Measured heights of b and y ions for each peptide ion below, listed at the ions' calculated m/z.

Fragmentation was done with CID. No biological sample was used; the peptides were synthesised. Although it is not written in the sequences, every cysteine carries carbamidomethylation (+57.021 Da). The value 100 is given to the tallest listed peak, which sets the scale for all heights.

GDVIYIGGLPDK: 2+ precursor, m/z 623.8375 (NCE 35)
262.14 4 y2
272.12 22 b3
359.19 95 y3
385.21 22 b4
472.28 17 y4
488.28 3 y9++
529.30 30 y5
537.81 8 y10++
548.27 32 b5
586.32 77 y6
595.33 1 y11++
661.36 51 b6
699.40 46 y7
718.38 23 b7
775.40 15 b8
862.47 92 y8
888.48 100 b9
975.55 28 y9
985.54 3 b10
1074.62 2 y10
1100.56 6 b11

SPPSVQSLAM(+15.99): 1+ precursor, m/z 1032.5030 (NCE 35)
437.21 2 y4
468.25 4 b5
565.27 14 y5
596.30 28 b6
664.33 6 y6
683.34 17 b7
751.37 2 y7
796.42 100 b8
848.42 35 y8
867.46 93 b9
945.47 9 y9

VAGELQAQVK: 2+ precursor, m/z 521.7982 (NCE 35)
171.11 15 b2
228.13 6 b3
246.18 11 y2
343.71 7 y6++
357.18 23 b4
374.24 15 y3
408.23 3 y7++
436.75 27 y8++
445.28 41 y4
470.26 21 b5
472.26 36 y9++
573.34 42 y5
598.32 20 b6
669.36 12 b7
686.42 54 y6
797.42 12 b8
815.46 9 y7
872.48 100 y8
896.48 24 b9
943.52 11 y9

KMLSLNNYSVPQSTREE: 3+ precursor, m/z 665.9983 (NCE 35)
423.70 100 y7++
433.20 2 y3
460.26 4 b4
473.24 8 y8++
482.75 3 b8++
516.75 3 y9++
526.27 3 b9++
534.25 4 y4
573.34 4 b5
575.80 22 b10++
598.28 2 y10++
621.28 14 y5
624.33 2 b11++
655.30 2 y11++
688.36 2 b12++
731.87 3 b13++
749.34 5 y6
768.87 1 y13++
782.40 1 b14++
801.43 2 b7
812.38 2 y14++
846.40 79 y7
860.45 13 b15++
868.93 2 y15++
924.97 13 b16++
934.45 2 y16++
945.46 2 y8
964.49 1 b8
1032.50 4 y9
1051.52 4 b9
1150.59 40 b10

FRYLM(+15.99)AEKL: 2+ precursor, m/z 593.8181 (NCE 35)
260.20 13 y2
304.18 4 b2
389.24 2 y3
399.70 2 b6++
442.23 1 y7++
460.28 5 y4
464.22 3 b7++
467.24 2 b3
520.28 4 y8++
528.27 9 b8++
580.32 9 b4
607.31 2 y5
720.40 1 y6
727.36 16 b5
798.40 17 b6
883.46 4 y7
927.44 100 b7
1055.53 4 b8